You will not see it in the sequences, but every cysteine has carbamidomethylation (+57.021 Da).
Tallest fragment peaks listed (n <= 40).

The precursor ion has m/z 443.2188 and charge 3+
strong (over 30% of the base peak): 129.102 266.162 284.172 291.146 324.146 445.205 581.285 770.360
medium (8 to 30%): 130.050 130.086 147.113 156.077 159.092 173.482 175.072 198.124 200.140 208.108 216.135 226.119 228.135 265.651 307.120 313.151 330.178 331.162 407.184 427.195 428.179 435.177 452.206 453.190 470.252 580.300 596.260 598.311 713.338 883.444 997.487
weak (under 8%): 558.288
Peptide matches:
1. DSKNLGDQWHK - 99%
PTMs: none; Precursor mass error: +2.2 ppm; Matched intensity: 85%; Backbone bonds with an ion: 8 of 10; Protein match: Ribose-5-phosphate isomerase (RPIA, P49247); Protein positions: 201-211; Taxon: Homo sapiens
Peaks accounted for:
* 129.10 = y1-18
* 130.09 = y1-17
* 147.11 = y1
* 159.09 = imm(W)
* 175.07 = a2
* 198.12 = int(SK-18)
* 200.14 = int(NL-28)
* 216.14 = int(SK)
* 228.14 = int(NL)
* 266.16 = y2-18
* 284.17 = y2
* 291.15 = y4-17^2+
* 313.15 = b3-18
* 324.15 = int(WH)
* 330.18 = int(SKN)
* 331.16 = b3
* 427.20 = b4-18
* 428.18 = b4-17
* 445.21 = b4
* 452.21 = int(QWH)
* 470.25 = y3
* 558.29 = b5
* 580.30 = y4-18
* 581.29 = y4-17
* 598.31 = y4
* 713.34 = y5
* 770.36 = y6
* 883.44 = y7
* 997.49 = y8

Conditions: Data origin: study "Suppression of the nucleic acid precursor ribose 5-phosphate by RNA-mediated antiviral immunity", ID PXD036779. The sample was taken from Homo sapiens. Conditions of this sample: strain: HEK293 (PKR suppressed); material: cells; time: 48 h after transfection; extract: GFP-Trap pull-down, tryptic digest. Peptides were generated by digestion with trypsin. Instrument = Orbitrap Fusion.